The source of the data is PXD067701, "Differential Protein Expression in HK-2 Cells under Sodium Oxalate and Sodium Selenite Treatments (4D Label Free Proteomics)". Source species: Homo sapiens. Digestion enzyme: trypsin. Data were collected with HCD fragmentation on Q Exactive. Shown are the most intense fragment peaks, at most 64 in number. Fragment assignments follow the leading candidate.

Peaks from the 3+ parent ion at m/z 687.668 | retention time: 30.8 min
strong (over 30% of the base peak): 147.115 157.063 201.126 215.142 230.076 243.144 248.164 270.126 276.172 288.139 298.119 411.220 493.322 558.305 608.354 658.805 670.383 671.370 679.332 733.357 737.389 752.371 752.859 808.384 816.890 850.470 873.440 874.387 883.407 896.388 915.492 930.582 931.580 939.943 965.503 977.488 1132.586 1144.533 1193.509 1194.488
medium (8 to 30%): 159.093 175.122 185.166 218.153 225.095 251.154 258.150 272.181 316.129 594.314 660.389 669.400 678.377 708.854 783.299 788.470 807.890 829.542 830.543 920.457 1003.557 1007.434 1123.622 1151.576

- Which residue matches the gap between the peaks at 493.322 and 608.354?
  The observed gap, 115.032, agrees with the residue mass of aspartate (D), 115.027.

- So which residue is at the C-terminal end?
  Lysine (K)

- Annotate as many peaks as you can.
  147.115 y(1), 159.093 immonium W, 201.126 y(2)-NH3, 218.153 y(2), 288.139 a(2), 298.119 b(2)-H2O, 316.129 b(2), 493.322 y(4), 608.354 y(5), 708.854 y(12)++, 737.389 y(6), 752.371 y(13)++, 807.890 y(14)-H2O++, 808.384 y(14)-NH3++, 816.890 y(14)++, 850.470 y(7), 873.440 y(15)++, 965.503 y(8), 1007.434 b(8)-H2O, 1151.576 y(10), 1193.509 b(10)-H2O, 1194.488 b(10)-NH3

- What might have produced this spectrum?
  #1 EWLESHQDADIEDFKAK, 99%

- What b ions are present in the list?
  b2.

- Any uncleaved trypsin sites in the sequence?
  Missed cleavage count: 1; located after K15.

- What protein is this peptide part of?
  Endoplasmic reticulum chaperone BiP (HSPA5, P11021), residues 603 to 619.